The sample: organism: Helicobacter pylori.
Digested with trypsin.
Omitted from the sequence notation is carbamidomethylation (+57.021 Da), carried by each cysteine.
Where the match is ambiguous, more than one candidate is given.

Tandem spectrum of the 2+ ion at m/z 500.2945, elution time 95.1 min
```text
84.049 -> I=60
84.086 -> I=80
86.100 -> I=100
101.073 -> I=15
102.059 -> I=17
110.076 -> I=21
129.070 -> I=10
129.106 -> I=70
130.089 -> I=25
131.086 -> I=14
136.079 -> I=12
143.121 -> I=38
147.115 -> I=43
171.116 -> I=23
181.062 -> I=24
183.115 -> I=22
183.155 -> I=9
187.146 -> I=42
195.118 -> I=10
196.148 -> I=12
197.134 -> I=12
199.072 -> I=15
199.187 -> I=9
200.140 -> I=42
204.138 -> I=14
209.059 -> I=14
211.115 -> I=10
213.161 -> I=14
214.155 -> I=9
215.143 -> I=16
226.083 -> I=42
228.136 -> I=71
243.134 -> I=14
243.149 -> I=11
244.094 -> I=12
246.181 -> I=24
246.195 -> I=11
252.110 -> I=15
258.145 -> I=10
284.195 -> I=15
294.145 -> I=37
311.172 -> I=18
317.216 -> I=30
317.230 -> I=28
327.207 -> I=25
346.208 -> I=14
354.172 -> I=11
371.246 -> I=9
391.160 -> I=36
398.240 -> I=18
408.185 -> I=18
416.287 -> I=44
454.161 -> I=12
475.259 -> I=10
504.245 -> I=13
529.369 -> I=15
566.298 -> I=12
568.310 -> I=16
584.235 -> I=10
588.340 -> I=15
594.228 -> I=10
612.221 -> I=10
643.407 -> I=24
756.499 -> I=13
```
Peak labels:
y_1	147.12
y_2	246.18
y_3	317.22
y_4	416.29
y_5	529.37
y_6	643.41
y_7	756.50
b_2	244.09
b_2-H2O	226.08
b_5-H2O	566.30
Top candidate: ENLNIVAVK (confidence 99%)
Formula: C44H78N12O14
Precursor error: -1.6 ppm
Bonds covered: 7 of 8
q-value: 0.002
Organism: Helicobacter pylori
Order not shown by the fragments: E1-N2